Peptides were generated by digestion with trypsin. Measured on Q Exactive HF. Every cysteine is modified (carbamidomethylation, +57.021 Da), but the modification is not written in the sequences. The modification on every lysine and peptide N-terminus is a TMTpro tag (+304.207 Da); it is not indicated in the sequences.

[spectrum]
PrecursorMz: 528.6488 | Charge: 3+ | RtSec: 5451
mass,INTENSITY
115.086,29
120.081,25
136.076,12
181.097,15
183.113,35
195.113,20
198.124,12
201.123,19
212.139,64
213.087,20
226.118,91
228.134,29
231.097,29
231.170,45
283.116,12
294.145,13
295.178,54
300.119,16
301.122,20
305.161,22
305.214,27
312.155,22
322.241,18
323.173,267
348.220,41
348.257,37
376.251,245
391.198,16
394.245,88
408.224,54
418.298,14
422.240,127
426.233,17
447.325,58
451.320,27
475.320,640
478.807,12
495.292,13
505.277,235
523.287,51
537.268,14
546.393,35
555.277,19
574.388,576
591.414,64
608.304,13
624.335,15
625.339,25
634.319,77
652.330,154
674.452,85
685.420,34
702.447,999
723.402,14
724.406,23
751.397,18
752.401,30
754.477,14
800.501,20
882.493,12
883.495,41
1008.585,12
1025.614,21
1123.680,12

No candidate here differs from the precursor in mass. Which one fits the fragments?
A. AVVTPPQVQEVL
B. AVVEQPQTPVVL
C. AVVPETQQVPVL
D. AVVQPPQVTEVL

Best fit: D
For the b and y ions, the match counts are 4 for A, 4 for B, 4 for C and 7 for D.

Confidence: secure, 99%
Peaks accounted for:
702.447 b4
475.320 b2
574.388 b3
323.173 internal-QPP
376.251 b1
652.330 internal-PPQVTE
422.240 internal-VQPP
226.118 internal-QP
674.452 a4
447.325 a2
523.287 internal-PPQVT
231.170 y2
348.257 a1
546.393 a3
183.113 internal-VT-H2O
685.420 b4-NH3
228.134 internal-VQ
231.097 internal-TE
305.214 intact tag
195.113 internal-PP
213.087 internal-TE-H2O
201.123 internal-VT
555.277 internal-PQVTE
426.233 internal-PQVT
198.124 internal-QP-CO
882.493 y8
1123.680 b8